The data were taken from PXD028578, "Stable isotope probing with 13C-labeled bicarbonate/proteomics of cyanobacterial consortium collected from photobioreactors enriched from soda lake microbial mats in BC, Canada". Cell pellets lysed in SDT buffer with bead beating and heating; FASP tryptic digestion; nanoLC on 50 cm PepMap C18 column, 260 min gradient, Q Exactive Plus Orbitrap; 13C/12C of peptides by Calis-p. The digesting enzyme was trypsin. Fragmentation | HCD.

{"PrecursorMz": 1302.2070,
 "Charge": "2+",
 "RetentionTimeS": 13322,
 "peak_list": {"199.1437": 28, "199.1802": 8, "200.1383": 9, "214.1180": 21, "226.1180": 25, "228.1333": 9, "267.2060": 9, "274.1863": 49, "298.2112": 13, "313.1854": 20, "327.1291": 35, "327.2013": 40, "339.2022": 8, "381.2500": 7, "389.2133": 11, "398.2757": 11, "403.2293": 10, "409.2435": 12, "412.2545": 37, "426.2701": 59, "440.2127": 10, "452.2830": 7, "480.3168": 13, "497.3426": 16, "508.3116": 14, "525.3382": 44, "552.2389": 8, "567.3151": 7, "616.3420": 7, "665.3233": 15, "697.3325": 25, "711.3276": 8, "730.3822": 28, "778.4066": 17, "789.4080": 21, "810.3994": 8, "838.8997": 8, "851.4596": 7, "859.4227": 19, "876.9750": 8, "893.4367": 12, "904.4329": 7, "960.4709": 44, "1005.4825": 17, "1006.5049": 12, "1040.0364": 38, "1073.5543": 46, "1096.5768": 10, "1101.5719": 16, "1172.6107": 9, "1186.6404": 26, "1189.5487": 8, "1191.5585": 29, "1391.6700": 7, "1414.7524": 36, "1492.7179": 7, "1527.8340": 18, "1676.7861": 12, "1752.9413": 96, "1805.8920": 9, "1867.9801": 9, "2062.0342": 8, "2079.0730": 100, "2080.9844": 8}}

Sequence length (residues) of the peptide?
Number of residues: 23.

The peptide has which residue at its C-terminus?
That is arginine (R).

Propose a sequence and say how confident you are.
VVVNLPNDPQLIDILTENNLDVR (confidence 0.99)

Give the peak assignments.
y(18) at 2079.0730, y(15) at 1752.9413, internal VVNL at 426.2701, y(2) at 274.1863, y(9) at 1073.5543, y(8) at 960.4709, b(5) at 525.3382, internal VNL at 327.2013, y(18)++ at 1040.0364, b(4) at 412.2545, y(12) at 1414.7524, internal PND at 327.1291, b(2) at 199.1437, y(6) at 730.3822, y(10) at 1186.6404, internal PQ at 226.1180, internal VN at 214.1180, internal VVN at 313.1854, y(7) at 859.4227, y(13) at 1527.8340, a(5) at 497.3426, internal PNDPQL at 665.3233, b(5)-NH3 at 508.3116, b(3) at 298.2112, y(3) at 389.2133, y(19)++ at 1096.5768, internal LPND at 440.2127, y(16) at 1867.9801, internal NL at 228.1333, internal NL-CO at 200.1383, y(18)-NH3 at 2062.0342, y(15)++ at 876.9750, internal PNDPQ at 552.2389, internal PQL at 339.2022, internal PQLID at 567.3151, internal PQLI at 452.2830, y(5) at 616.3420, b(8) at 851.4596

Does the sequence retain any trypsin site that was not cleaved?
No missed sites.

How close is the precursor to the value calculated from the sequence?
The m/z should be 1302.2056 in theory, so the error is +1.1 ppm.